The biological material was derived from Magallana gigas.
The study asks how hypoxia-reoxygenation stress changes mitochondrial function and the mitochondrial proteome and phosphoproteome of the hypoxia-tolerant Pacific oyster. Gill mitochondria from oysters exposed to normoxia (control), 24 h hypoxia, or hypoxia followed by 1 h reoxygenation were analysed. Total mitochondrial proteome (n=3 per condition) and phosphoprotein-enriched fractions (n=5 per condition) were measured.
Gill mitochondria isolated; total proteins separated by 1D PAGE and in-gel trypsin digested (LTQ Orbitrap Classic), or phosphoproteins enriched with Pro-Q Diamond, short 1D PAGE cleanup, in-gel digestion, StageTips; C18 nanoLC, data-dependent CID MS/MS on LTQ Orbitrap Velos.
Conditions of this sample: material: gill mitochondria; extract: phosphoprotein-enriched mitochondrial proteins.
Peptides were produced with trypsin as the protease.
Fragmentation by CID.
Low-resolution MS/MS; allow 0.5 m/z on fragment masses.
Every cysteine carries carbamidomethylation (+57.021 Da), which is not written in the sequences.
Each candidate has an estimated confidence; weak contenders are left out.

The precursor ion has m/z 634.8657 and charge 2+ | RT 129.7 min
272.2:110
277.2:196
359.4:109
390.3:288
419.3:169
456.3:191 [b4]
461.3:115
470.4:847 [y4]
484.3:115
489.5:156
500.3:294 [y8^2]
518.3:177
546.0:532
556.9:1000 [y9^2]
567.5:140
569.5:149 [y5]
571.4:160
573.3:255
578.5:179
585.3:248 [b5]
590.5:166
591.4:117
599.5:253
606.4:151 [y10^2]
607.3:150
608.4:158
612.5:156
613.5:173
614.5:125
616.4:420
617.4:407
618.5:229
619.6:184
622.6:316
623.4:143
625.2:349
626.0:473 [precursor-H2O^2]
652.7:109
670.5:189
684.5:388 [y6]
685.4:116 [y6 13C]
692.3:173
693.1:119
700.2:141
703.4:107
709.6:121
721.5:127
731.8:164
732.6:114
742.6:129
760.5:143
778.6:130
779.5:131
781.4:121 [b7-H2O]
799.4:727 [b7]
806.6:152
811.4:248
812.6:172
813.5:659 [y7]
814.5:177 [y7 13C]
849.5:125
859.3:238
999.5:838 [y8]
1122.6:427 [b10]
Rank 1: GVIWEDVPLLK
ID confidence: 99%
Alternative assignments: none close
PTMs: none; Molecular formula: C61H97N13O16; Theoretical neutral mass: 1267.7176 Da; Precursor mass error: -0.6 ppm; Intensity explained: 43%; Cleavages seen: 8 of 10; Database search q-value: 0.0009; Neutral mass: 1267.717 Da; Order taken from the database: P8-L10